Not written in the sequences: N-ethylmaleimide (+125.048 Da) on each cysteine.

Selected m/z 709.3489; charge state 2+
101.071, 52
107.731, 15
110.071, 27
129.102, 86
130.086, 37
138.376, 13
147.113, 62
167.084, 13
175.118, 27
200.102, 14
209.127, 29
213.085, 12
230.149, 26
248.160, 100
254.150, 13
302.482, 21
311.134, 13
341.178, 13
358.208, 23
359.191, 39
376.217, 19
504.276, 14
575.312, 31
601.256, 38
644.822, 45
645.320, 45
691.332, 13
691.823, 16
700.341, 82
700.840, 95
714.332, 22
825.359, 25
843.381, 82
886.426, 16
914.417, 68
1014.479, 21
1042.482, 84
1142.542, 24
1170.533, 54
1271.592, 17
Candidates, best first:
1) EAREDLEAQQTK, probability 0.99
PTMs: none
Chemical formula: C57H96N18O24
Backbone bonds with an ion: 8 of 11
Residues the ladder does not order: A2-D5
Marked peaks: {"101.071": "imm. Q", "129.102": "y(1)-H2O", "130.086": "y(1)-NH3", "147.113": "y(1)", "200.102": "internal-AQ", "230.149": "y(2)-H2O", "248.160": "y(2)", "358.208": "y(3)-H2O", "359.191": "y(3)-NH3", "376.217": "y(3)", "504.276": "y(4)", "575.312": "y(5)", "601.256": "b(5)", "644.822": "y(11)++", "645.320": "y(11)++ isotope", "700.341": "prec-H2O++", "700.840": "prec-NH3++", "714.332": "b(6)", "843.381": "b(7)", "886.426": "a(8)", "914.417": "b(8)", "1014.479": "a(9)", "1042.482": "b(9)", "1142.542": "a(10)", "1170.533": "b(10)", "1271.592": "b(11)"}

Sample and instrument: The origin of the sample is Rattus norvegicus. Peptides were produced with trypsin as the protease. The spectra were recorded on Q Exactive HF.